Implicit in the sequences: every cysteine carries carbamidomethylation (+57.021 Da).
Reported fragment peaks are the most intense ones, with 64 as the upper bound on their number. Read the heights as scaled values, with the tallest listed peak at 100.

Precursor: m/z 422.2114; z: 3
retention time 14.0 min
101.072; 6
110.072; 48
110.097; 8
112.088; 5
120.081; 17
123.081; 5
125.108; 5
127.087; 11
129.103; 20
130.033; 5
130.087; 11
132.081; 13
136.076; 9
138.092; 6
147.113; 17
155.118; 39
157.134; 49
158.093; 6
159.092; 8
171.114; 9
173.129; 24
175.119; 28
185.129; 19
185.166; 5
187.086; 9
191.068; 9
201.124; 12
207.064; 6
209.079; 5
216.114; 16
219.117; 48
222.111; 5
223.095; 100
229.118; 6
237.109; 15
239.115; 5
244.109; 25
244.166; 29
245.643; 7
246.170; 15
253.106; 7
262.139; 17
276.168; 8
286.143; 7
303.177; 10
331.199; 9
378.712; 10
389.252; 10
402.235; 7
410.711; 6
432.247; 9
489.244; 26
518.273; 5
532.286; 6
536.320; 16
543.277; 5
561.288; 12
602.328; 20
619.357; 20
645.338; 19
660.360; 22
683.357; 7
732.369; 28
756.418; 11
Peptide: M[Oxidation]VPTHM[Oxidation]FLTR
Match probability: 0.99
Theoretical neutral mass: 1263.6104 Da; Error: +1.6 ppm; Backbone bonds with an ion: 6 of 9
Marked peaks: 175.12 y1, 276.17 y2, 389.25 y3, 536.32 y4, 683.36 y5, 410.71 y6^2, 158.09 y1-NH3, 619.36 y5-CH4SO, 756.42 y6-CH4SO, 378.71 y6-CH4SO^2, 518.27 b5-CH4SO, 219.12 a2, 110.07 immonium H, 112.09 immonium R-NH3, 120.08 immonium F

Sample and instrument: The origin of the sample is Nitrospira moscoviensis. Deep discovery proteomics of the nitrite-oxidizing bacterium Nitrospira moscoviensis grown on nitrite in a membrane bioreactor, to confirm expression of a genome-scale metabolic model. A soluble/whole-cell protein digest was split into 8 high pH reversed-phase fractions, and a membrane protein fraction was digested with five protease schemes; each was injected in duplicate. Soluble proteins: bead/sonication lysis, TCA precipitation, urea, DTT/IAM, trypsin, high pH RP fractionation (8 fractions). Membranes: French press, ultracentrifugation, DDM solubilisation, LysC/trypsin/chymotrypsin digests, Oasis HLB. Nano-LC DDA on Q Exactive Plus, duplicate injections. Recorded for this sample: strain: M-1; genome: NZ_CP011801.1; material: cells; medium: NOB mineral salts medium with nitrite; setting: membrane bioreactor, steady state; extract: membrane protein fraction (DDM solubilised). Cleavage enzyme: trypsin.